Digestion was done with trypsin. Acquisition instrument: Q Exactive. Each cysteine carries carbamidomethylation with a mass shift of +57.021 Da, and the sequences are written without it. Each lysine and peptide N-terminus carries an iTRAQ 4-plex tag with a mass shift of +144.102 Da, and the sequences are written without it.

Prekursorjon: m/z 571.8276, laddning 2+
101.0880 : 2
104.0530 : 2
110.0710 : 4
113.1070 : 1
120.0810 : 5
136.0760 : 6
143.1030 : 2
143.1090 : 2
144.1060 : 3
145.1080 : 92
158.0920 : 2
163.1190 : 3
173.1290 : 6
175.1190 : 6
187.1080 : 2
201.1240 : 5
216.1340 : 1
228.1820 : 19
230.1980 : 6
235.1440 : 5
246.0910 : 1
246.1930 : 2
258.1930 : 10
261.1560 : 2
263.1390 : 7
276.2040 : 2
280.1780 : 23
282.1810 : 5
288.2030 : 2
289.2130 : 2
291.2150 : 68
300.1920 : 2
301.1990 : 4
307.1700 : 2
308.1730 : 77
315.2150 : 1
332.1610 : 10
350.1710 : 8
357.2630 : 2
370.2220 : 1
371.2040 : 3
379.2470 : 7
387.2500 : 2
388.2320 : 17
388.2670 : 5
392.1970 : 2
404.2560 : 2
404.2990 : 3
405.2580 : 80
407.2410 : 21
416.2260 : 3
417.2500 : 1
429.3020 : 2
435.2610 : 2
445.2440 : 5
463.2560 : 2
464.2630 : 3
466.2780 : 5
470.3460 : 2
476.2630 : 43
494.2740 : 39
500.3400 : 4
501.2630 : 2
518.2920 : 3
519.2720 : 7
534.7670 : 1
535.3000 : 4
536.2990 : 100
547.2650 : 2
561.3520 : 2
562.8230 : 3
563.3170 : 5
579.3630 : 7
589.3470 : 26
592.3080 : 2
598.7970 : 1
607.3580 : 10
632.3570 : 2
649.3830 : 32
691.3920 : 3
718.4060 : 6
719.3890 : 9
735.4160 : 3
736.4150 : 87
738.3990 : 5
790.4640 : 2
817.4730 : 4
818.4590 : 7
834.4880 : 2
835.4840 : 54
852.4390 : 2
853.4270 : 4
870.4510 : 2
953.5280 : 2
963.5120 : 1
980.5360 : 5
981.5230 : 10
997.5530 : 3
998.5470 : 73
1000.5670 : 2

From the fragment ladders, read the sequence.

With a charge of 2+, the precursor at m/z 571.8276 amounts to 1141.641 Da as a neutral molecule.

y series from the C-terminal end, starting value H2O + H+ (19.018):
y1 291.2150: +272.1972 = K(+144.10)
y2 405.2580: +114.0430 = N
y3 536.2990: +131.0410 = M
y4 649.3830: +113.0840 = L/I
y5 736.4150: +87.0320 = S
y6 835.4840: +99.0690 = V
Subtract the last y ion from the whole peptide (MH+): 307.16 = Y with the terminal +144.10

The b-ion series, read from the N-terminus, with a start of 1.007 (one proton):
b1 308.1730: +307.1657 = Y with the terminal +144.10
b2 407.2410: +99.0680 = V
b3 494.2740: +87.0330 = S
b4 607.3580: +113.0840 = L/I
b5 738.3990: +131.0410 = M
b6 852.4390: +114.0400 = N
Between the last b ion and the whole peptide (MH+ - H2O): 272.20 = K(+144.10)

Matched to YVSIMNK, 1141.641 Da calc. The masses do not tell L from I, so that choice is not read from the ladders.

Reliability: secure, 99%
Peak annotations: imm M 104.0530 | imm Y 136.0760 | tag ion 145.1080 | internal SI-28 173.1290 | internal VS 187.1080 | internal SI 201.1240 | internal MN 246.0910 | a1 280.1780 | internal VSI-18 282.1810 | y1 291.2150 | internal VSI 300.1920 | b1 308.1730 | a2 379.2470 | y2-18 387.2500 | y2-17 388.2320 | y2 405.2580 | b2 407.2410 | a3 466.2780 | b3-18 476.2630 | b3 494.2740 | y3-18 518.2920 | y3-17 519.2720 | y3 536.2990 | precursor-18^2 562.8230 | precursor-17^2 563.3170 | a4 579.3630 | b4-18 589.3470 | b4 607.3580 | y4-17 632.3570 | y4 649.3830 | y5-18 718.4060 | y5-17 719.3890 | y5 736.4150 | b5 738.3990 | y6-18 817.4730 | y6-17 818.4590 | y6 835.4840 | b6 852.4390